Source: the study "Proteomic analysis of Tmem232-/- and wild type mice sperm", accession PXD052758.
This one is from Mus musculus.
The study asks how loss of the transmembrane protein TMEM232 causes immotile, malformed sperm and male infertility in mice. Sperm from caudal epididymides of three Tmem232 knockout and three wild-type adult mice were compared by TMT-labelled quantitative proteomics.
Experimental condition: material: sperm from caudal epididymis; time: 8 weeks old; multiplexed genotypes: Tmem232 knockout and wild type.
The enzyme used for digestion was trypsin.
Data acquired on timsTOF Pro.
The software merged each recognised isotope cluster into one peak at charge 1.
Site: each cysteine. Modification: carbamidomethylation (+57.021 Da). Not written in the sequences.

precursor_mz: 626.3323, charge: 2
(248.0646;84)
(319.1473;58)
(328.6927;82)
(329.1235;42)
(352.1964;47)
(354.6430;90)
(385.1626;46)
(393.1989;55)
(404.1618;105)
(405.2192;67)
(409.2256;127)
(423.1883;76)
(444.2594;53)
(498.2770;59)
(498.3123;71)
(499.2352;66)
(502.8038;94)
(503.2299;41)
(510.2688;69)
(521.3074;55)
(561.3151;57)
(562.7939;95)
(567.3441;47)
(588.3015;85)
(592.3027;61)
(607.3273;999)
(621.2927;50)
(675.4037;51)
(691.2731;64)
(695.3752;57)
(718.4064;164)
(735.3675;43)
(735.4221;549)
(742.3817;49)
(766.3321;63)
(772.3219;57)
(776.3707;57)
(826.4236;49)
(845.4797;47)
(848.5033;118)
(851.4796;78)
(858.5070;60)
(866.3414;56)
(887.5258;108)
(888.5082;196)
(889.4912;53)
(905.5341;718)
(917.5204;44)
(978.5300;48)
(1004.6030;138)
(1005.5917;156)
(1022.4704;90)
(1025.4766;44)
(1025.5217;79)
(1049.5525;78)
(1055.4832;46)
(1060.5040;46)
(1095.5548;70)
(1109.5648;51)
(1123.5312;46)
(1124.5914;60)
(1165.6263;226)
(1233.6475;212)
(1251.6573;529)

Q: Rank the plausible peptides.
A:
1. SCVGLKPTPHR	high

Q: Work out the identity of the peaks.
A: 248.06 [b2], 319.15 [a3], 329.12 [b3-H2O], 404.16 [b4], 409.23 [y3], 444.26 [y8-H2O++], 499.24 [b5-H2O], 502.80 [y9++], 510.27 [y4], 607.33 [y5], 718.41 [y6-NH3], 735.42 [y6], 742.38 [b7], 826.42 [b8-NH3], 848.50 [y7], 887.53 [y8-H2O], 888.51 [y8-NH3], 905.53 [y8], 1004.60 [y9], 1060.50 [b10-NH3], 1251.66 [prec]